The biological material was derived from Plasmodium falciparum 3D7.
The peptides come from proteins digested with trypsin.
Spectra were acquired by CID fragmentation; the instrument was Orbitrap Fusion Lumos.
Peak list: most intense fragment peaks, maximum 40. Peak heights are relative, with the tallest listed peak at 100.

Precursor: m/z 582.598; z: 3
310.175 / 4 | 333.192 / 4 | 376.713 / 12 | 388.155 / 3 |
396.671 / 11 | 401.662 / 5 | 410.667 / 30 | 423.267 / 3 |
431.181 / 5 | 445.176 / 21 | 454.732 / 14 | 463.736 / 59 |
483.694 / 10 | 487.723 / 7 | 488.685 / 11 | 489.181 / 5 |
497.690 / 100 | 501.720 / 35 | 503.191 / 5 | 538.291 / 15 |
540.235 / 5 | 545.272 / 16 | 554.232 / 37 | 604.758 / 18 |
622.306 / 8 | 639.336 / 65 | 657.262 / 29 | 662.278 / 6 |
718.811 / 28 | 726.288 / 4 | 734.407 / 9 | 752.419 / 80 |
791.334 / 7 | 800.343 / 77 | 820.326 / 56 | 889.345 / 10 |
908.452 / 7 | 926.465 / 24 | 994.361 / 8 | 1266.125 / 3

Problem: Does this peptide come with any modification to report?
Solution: Yes. The peptide carries the following: propionamide on C8.

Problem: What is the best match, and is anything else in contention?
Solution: DHYSPGYC[+71.0371]LTDLYK (prob. 0.90)

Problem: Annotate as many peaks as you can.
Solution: y2 (310.175); y6^2+ (376.713); b7-18^2+ (401.662); b7^2+ (410.667); y7-18^2+ (454.732); y7^2+ (463.736); b8-18^2+ (488.685); b8^2+ (497.690); b4 (503.191); y4 (538.291); y8^2+ (545.272); b9^2+ (554.232); b10^2+ (604.758); y10^2+ (622.306); y5 (639.336); b6 (657.262); b12^2+ (718.811); y6-18 (734.407); y6 (752.419); b13-18^2+ (791.334); b13^2+ (800.343); b7 (820.326); y7-18 (908.452); y7 (926.465)

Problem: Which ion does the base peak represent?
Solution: Identity of m/z 497.690: b8^2+ - the first 8 residues (DHYSPGYC), charge 2+.

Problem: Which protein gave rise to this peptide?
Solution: Serine-repeat antigen protein 6 (SERA6, Q9TY96), residues 1009 to 1022.

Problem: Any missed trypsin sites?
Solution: Zero.

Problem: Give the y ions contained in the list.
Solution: y2, y4, y5, y6, y7, y8 and y10.